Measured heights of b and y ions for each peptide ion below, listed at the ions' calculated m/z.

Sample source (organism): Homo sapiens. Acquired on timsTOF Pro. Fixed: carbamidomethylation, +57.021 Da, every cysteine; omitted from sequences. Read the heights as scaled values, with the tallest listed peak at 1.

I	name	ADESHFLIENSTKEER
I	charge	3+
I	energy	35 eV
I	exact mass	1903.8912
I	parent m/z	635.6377
m/e	I(rel)	Annotation
751.88	1.00	y12++
609.82	0.96	y10++
561.30	0.86	y4
800.36	0.86	b7
540.20	0.79	b5
683.35	0.73	y11++
687.27	0.67	b6
553.28	0.62	y9++
433.20	0.56	y3
795.40	0.55	y13++
992.46	0.46	y8
863.42	0.43	y7
749.38	0.43	y6
913.44	0.42	b8
1042.48	0.42	b9
1105.55	0.40	y9
1218.63	0.29	y10
801.38	0.25	b14++
917.43	0.20	y15++
662.35	0.08	y5
//

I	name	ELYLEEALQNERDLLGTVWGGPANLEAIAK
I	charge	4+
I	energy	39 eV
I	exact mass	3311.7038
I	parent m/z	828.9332
m/e	I(rel)	Annotation
802.38	1.00	b13++
613.83	0.78	y12++
742.40	0.61	y15++
858.93	0.58	b14++
829.48	0.55	y8
848.40	0.50	b7
648.32	0.49	b5
644.40	0.47	y6
402.27	0.45	y4
926.53	0.42	y9
519.28	0.40	b4
943.98	0.40	b16++
1397.72	0.40	y26++
758.44	0.38	y7
406.20	0.36	b3
777.37	0.31	b6
983.55	0.30	y10
1040.57	0.18	y11
//

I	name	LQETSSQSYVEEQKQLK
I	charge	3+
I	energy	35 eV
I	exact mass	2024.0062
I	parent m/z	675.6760
m/e	I(rel)	Annotation
626.33	1.00	y10++
1164.63	0.84	y9
819.39	0.79	b14++
892.44	0.77	y15++
733.88	0.58	y12++
777.39	0.58	y13++
861.39	0.56	b8
242.15	0.51	b2
773.45	0.50	y6
827.92	0.50	y14++
644.41	0.47	y5
516.35	0.42	y4
902.49	0.38	y7
883.42	0.28	b15++
1637.77	0.19	b14
1251.66	0.15	y10
//